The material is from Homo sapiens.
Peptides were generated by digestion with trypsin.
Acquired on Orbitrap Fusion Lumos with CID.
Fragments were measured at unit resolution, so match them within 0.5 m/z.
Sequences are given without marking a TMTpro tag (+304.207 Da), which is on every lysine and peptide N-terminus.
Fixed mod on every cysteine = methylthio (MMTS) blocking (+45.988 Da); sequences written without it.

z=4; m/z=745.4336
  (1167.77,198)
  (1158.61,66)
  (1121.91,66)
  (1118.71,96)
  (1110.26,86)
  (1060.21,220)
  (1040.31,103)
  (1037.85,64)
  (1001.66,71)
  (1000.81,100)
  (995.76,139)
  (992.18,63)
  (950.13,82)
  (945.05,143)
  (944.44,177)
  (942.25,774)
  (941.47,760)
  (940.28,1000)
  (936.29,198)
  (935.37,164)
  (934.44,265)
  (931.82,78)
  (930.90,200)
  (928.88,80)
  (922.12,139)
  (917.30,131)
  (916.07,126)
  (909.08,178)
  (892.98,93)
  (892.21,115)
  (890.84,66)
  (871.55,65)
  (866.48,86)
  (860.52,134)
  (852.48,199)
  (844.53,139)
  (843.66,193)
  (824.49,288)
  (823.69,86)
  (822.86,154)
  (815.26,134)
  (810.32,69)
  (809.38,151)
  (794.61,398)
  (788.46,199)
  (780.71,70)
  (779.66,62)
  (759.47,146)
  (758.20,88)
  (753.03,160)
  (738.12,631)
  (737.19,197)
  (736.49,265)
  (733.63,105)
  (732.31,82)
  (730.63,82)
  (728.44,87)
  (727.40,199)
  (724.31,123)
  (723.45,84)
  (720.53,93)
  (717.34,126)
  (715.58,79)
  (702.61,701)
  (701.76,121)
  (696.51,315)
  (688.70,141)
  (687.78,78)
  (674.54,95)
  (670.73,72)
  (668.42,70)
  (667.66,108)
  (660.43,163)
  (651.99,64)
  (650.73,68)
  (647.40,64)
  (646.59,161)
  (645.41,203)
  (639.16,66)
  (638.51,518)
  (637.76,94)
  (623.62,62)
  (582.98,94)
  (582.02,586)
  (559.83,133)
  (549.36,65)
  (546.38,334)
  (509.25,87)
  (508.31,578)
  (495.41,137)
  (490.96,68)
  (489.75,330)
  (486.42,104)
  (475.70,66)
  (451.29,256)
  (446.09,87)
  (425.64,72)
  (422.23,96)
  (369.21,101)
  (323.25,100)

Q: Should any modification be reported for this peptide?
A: Modifications to report: none.

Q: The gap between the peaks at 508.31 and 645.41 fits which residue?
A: The spacing of 137.10 matches histidine (H), whose residue mass is 137.06.

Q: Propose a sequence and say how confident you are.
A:
1) KLQLALQALGSEEETNHGK (confident)

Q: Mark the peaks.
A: y1 451.29, y2 508.31, y3 645.41, y4 759.47, y5 860.52, y6++ 495.41, y7 1118.71, y10++ 696.51, y11++ 753.03, y12++ 788.46, y13++ 852.48, y14++ 909.08, y15++ 944.44, y18++ 1121.91, b1++ 369.21, b3++ 489.75, b4++ 546.38, b5++ 582.02, b6++ 638.51, b7++ 702.61, b8++ 738.12, b9++ 794.61, b11++ 866.48, b13++ 995.76, b14++ 1060.21, b16++ 1167.77, y16-H2O++ 992.18, b16-H2O++ 1158.61, y2 iso1 509.25

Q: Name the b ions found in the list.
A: b1, b3, b4, b5, b6, b7, b8, b9, b11, b13, b14 and b16.

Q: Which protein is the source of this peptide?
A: Liprin-beta-1 (PPFIBP1, Q86W92), residues 700 to 718.

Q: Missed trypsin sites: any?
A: Yes, 1; the enzyme did not cut after K1.